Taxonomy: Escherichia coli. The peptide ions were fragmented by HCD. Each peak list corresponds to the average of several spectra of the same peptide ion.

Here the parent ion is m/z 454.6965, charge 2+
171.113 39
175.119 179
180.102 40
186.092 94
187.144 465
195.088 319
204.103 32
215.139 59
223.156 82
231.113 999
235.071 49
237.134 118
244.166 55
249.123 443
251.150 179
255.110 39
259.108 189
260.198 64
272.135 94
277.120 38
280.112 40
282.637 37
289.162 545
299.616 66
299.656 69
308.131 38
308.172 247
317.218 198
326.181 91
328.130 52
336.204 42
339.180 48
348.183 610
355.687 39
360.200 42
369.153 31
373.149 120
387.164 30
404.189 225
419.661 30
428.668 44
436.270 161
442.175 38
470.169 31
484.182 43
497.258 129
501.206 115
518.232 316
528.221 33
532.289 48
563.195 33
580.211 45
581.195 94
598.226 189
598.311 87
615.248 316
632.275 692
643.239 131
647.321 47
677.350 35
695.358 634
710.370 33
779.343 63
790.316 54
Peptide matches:
1. EFNNDNR: very strong
Elemental formula: C36H53N13O15 | Monoisotopic mass: 907.3784 Da | Source protein: Pyruvate kinase I (pykF, P0AD61) | Protein positions: 344-350 | Species: Escherichia coli
Interpreted peaks:
m/z 175.119: y1
m/z 249.123: a2
m/z 259.108: b2-H2O
m/z 272.135: y2-NH3
m/z 277.120: b2
m/z 289.162: y2
m/z 308.131: y5-NH3^2+
m/z 373.149: b3-H2O
m/z 387.164: y3-NH3
m/z 404.189: y3
m/z 501.206: y4-NH3
m/z 518.232: y4
m/z 615.248: y5-NH3
m/z 632.275: y5
m/z 779.343: y6